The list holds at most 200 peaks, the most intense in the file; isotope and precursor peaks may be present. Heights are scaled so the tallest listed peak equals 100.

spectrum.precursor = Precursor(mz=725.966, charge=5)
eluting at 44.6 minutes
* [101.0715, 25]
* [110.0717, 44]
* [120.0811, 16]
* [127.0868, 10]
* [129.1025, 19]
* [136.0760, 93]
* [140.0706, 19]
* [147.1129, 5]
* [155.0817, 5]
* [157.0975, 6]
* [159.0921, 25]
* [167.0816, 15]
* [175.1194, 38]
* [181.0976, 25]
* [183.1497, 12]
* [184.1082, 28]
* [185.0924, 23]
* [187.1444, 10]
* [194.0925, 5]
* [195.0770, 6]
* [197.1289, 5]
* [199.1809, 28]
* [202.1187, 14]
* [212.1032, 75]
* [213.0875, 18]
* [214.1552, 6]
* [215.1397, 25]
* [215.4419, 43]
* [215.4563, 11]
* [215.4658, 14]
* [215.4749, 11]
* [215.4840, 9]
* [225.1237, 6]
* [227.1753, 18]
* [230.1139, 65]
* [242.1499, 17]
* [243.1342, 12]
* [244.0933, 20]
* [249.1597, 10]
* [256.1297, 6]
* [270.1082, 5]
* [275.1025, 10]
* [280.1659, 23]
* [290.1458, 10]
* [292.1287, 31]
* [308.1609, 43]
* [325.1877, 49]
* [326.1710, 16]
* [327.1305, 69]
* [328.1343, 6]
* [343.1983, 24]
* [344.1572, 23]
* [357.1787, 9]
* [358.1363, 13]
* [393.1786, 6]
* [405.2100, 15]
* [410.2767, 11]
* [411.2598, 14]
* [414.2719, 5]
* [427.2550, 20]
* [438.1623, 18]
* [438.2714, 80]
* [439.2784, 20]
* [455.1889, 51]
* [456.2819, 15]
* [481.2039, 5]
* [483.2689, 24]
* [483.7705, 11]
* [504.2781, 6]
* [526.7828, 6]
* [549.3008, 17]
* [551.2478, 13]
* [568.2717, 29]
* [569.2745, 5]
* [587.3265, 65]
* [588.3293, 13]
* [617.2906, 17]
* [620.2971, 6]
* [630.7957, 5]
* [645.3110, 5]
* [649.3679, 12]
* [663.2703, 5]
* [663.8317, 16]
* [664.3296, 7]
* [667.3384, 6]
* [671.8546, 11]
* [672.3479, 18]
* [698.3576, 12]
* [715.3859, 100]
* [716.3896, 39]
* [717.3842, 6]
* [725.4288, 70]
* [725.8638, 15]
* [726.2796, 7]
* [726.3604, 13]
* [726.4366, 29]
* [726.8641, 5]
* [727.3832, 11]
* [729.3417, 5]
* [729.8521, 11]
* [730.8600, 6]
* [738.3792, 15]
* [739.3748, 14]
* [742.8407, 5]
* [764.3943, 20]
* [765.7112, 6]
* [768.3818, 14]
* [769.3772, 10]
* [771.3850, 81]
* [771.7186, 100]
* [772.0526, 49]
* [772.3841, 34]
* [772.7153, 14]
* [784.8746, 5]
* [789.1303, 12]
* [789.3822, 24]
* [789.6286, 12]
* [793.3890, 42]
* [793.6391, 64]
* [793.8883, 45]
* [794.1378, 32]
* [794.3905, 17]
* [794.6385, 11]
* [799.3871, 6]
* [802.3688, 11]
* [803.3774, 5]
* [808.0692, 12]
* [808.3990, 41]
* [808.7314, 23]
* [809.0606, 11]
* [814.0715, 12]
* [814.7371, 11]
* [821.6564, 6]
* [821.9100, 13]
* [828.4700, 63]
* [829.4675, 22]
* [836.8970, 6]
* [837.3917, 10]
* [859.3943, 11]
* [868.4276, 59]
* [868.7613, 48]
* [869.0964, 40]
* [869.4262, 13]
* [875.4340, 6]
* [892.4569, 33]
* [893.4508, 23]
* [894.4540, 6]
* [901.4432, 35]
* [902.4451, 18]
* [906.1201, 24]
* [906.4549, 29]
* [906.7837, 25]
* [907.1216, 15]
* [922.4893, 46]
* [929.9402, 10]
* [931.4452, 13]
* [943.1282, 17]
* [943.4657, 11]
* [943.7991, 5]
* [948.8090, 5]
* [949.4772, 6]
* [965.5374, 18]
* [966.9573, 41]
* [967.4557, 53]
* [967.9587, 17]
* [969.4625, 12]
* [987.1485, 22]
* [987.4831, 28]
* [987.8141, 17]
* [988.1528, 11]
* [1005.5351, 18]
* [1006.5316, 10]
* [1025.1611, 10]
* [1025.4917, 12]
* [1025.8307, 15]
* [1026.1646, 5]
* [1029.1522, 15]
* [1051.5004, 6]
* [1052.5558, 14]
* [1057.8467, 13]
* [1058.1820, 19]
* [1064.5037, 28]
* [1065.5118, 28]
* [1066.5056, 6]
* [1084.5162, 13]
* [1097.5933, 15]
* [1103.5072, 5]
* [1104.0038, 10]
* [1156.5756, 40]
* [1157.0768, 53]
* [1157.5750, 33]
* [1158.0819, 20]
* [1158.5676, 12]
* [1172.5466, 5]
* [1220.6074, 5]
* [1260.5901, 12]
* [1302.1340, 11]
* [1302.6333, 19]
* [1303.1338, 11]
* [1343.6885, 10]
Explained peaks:
175.1194,y1
587.3265,y5
715.3859,y6
828.4700,y7
965.5374,y8
483.2689,y8(2+)
1052.5558,y9
526.7828,y9(2+)
1343.6885,y11
672.3479,y11(2+)
729.8521,y12(2+)
929.9402,y15(2+)
620.2971,y15(3+)
1051.5004,y17(2+)
1156.5756,y19(2+)
771.3850,y19(3+)
1220.6074,y20(2+)
814.0715,y20(3+)
1302.1340,y21(2+)
868.4276,y21(3+)
906.1201,y22(3+)
948.8090,y23(3+)
987.1485,y24(3+)
1025.1611,y25(3+)
230.1139,b2
343.1983,b3
456.2819,b4
698.3576,y6-NH3
663.8317,y11-NH3(2+)
212.1032,b2-H2O
213.0875,b2-NH3
325.1877,b3-H2O
326.1710,b3-NH3
438.2714,b4-H2O
649.3679,b6-H2O
764.3943,b7-H2O
892.4569,b8-H2O
1005.5351,b9-H2O
101.0715,a1
202.1187,a2
187.1444,int. TL-CO
197.1289,int. TL-H2O
199.1809,int. LL-CO
214.1552,int. QL-CO
215.1397,int. TL
227.1753,int. LL
242.1499,int. QL
244.0933,int. DQ
292.1287,int. YQ
327.1305,int. PND
357.1787,int. DQL
358.1363,int. NDQ
455.1889,int. PNDQ
568.2717,int. PNDQL
110.0717,imm. H
136.0760,imm. Y
328.1343,int. PND isotope
439.2784,b4-H2O isotope
483.7705,y8(2+) isotope
569.2745,int. PNDQL isotope
588.3293,y5 isotope
664.3296,y11-NH3(2+) isotope
716.3896,y6 isotope
771.7186,y19(3+) isotope
772.0526,y19(3+) 2nd isotope
772.3841,y19(3+) 3rd isotope
829.4675,y7 isotope
868.7613,y21(3+) isotope
869.0964,y21(3+) 2nd isotope
869.4262,y21(3+) 3rd isotope
906.4549,y22(3+) isotope
906.7837,y22(3+) 2nd isotope
907.1216,y22(3+) 3rd isotope
987.4831,y24(3+) isotope
987.8141,y24(3+) 2nd isotope
988.1528,y24(3+) 3rd isotope
1006.5316,b9-H2O isotope
1025.4917,y25(3+) isotope
1025.8307,y25(3+) 2nd isotope
1026.1646,y25(3+) 3rd isotope
1157.0768,y19(2+) isotope
1157.5750,y19(2+) 2nd isotope
1158.0819,y19(2+) 3rd isotope
1302.6333,y21(2+) isotope
1303.1338,y21(2+) 2nd isotope
Hits:
1. QTLLPNDQLYQPLKDREDDQYSHLQGNQLR - near certain
Modified residues: none | Formula: C156H245N47O53 | Theoretical neutral mass: 3624.7921 Da | Matched intensity: 56% | Cleavages seen: 20 of 29 | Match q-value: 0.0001 | Protein's organism: Homo sapiens | Neutral mass: 3624.794 Da | Order not shown by the fragments: Q1-T2, P12-L13, K14-D15, R16-D18, Q20-Y21, G26-L29

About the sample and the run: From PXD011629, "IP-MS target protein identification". Antibody cross-linked to CNBr-activated Sepharose 4B, pull-down from membrane or nuclear extracts; target band excised from Coomassie-stained SDS-PAGE, in-gel digested; LC-MS/MS on Q Exactive or LTQ Orbitrap Velos. Sample details: material: SDS-PAGE gel band of immunoprecipitate; treatment: immunoprecipitation with monoclonal antibody; extract: antibody pull-down, in-gel digest. Digestion: trypsin. Fragmented by HCD.